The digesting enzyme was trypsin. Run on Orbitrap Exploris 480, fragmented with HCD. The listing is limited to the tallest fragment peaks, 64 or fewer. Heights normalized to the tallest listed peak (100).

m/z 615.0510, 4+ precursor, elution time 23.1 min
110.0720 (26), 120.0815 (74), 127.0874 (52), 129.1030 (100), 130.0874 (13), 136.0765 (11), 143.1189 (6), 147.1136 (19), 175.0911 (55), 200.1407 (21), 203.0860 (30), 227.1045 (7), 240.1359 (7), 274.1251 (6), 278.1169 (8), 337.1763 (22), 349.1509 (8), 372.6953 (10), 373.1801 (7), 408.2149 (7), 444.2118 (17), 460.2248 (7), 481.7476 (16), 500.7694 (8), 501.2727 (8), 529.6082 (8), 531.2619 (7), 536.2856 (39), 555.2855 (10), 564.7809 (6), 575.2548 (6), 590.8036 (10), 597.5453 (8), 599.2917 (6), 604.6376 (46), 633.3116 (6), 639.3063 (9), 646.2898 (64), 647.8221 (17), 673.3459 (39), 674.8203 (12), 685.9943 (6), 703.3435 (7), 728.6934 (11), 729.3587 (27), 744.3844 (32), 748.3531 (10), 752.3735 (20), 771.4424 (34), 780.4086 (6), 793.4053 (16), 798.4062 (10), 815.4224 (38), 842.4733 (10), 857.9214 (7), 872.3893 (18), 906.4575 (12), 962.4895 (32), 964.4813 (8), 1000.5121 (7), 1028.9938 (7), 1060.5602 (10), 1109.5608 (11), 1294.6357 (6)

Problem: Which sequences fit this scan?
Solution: AMAKEDPEKYNAFFAAHGQGFK (secure)

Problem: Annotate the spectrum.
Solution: 129.1030 y1-H2O | 120.0815 Imm-F | 646.2898 b6 | 175.0911 a2 | 604.6376 y16^3 | 673.3459 y6 | 536.2856 y5 | 815.4224 y8 | 744.3844 y7 | 962.4895 y9 | 203.0860 b2 | 729.3587 y13^2 | 110.0720 Imm-H | 337.1763 y6^2 | 200.1407 internal-AK | 752.3735 y20^3 | 147.1136 y1 | 872.3893 b8 | 444.2118 internal-AKED | 647.8221 y12^2 | 793.4053 y14^2 | 481.7476 y9^2 | 130.0874 y1-NH3 | 906.4575 y16^2 | 674.8203 b12^2 | 136.0765 Imm-Y | 1109.5608 y10 | 728.6934 y19^3 | 555.2855 y10^2 | 372.6953 y7^2 | 590.8036 y11^2 | 748.3531 b13^2 | 639.3063 b11^2 | 349.1509 internal-YNA | 278.1169 internal-YN | 531.2619 b5 | 227.1045 internal-PE | 857.9214 y15^2 | 408.2149 y8^2 | 703.3435 internal-PEKYNA | 460.2248 internal-MAKE | 240.1359 y4^2 | 685.9943 y18^3 | 1294.6357 y12 | 274.1251 b3